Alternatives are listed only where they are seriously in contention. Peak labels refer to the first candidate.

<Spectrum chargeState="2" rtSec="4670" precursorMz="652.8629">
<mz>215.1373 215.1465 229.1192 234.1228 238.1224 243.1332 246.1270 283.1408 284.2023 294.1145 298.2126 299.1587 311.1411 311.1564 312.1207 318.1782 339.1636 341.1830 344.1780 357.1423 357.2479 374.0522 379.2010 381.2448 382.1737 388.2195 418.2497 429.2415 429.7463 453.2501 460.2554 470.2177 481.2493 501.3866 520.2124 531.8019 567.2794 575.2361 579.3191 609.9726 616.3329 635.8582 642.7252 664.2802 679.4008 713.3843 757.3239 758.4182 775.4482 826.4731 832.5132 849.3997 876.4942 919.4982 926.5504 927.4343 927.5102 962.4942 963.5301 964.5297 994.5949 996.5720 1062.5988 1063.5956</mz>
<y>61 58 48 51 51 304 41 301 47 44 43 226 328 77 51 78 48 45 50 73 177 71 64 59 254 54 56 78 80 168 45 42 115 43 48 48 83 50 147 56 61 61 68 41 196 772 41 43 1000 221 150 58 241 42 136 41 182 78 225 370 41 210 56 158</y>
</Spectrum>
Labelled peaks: {"215.1373": "a2", "243.1332": "b2", "341.1830": "internal PVSG", "418.2497": "y3-NH3", "429.2415": "b4", "429.7463": "y8-H2O^2", "531.8019": "y10^2", "579.3191": "y5", "758.4182": "y7-NH3", "775.4482": "y7", "876.4942": "y8", "963.5301": "y9", "1062.5988": "y10"}
Best hit: IEVSTPVSGFLR
Confidence: fairly confident, 90%
Modifications: none
Precursor error: -1.8 ppm
Share of listed intensity explained: 29%
Bonds covered: 5 of 11
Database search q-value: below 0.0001
Precursor neutral mass: 1303.711 Da
Probably co-isolated: YFAVIPDGSPLK, charge 2, m/z 653.85; its peaks: b2 311.1411, y3 357.2479, b3 382.1737, b4 481.2493, y6 616.3329, y7 713.3843, y8 826.4731, y10 996.5720

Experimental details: Sampled organism(s): Schizosaccharomyces pombe 927. Experimental condition: material: mitochondria; extract: anti-cMyc immunoprecipitate. Peptides were produced with trypsin as the protease. The instrument in this experiment was timsTOF Pro.